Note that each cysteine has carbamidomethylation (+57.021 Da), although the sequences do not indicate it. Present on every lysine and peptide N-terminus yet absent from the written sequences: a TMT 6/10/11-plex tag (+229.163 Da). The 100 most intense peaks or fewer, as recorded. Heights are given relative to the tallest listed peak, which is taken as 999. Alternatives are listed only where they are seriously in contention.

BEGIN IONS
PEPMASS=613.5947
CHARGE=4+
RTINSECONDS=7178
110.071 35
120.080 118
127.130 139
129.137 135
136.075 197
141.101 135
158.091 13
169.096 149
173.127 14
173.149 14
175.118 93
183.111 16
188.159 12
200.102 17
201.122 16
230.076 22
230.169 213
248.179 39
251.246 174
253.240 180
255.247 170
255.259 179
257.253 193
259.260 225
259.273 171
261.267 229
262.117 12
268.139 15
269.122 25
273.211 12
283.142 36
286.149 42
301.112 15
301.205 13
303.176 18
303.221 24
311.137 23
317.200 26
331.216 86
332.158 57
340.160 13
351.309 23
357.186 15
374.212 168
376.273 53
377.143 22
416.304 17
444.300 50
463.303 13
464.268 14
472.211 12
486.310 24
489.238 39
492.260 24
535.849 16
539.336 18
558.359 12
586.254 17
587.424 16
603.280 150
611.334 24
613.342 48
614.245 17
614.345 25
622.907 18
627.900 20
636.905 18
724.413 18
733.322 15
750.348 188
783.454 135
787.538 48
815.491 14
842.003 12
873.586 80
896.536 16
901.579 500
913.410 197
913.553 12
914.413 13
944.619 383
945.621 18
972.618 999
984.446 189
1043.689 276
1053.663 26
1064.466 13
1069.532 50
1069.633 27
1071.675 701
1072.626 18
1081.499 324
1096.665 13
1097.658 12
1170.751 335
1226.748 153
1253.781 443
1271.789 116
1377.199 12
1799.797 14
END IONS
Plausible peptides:
1. KVTNAVVTVPAYFNDAQR (prob. 99%)
Formula: C105[13C]8H181N27[15N]2O31
Monoisotopic mass: 2450.3687 Da
Mass error: -7.8 ppm
Bonds covered: 15 of 17
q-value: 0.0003
Observed mass: 2450.350 Da
Residues the ladder does not order: V2-T3
Assigned peaks: 175.118 (y1), 303.176 (y2), 374.212 (y3), 489.238 (y4), 603.280 (y5), 750.348 (y6), 913.410 (y7), 984.446 (y8), 1081.499 (y9), 587.424 (b1), 787.538 (b3), 901.579 (b4), 972.618 (b5), 1170.751 (b7), 1271.789 (b8), 158.091 (y1-NH3), 286.149 (y2-NH3), 357.186 (y3-NH3), 472.211 (y4-NH3), 586.254 (y5-NH3), 733.322 (y6-NH3), 1064.466 (y9-NH3), 1253.781 (b8-H2O), 873.586 (a4), 944.619 (a5), 141.101 (int(PA-CO)), 169.096 (int(PA)), 173.127 (int(VT-CO)), 183.111 (int(VT-H2O)), 200.102 (int(AQ)), 201.122 (int(VT)), 230.076 (int(ND)), 262.117 (int(FN)), 283.142 (int(YF-CO)), 301.112 (int(NDA)), 311.137 (int(YF)), 332.158 (int(PAY)), 377.143 (int(FND)), 120.080 (Imm-F), 136.075 (Imm-Y), 230.169 (cleaved tag), 127.130 (reporter), 129.137 (reporter), 914.413 (y7 M+1), 945.621 (a5 M+1)

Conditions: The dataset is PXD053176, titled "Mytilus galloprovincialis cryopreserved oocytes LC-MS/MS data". The origin of the sample is Mytilus galloprovincialis. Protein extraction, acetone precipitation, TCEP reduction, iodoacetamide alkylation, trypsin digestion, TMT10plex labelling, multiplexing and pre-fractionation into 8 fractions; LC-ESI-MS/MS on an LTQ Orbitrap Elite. Sample details: material: oocytes; multiplexed conditions: seawater control, DMSO 1.5 M, ethylene glycol 1.5 M, each cryoprotectant with flash freezing or monitored slow freezing; fraction: 7. Digestion was done with trypsin. The instrument used was LTQ Orbitrap Elite.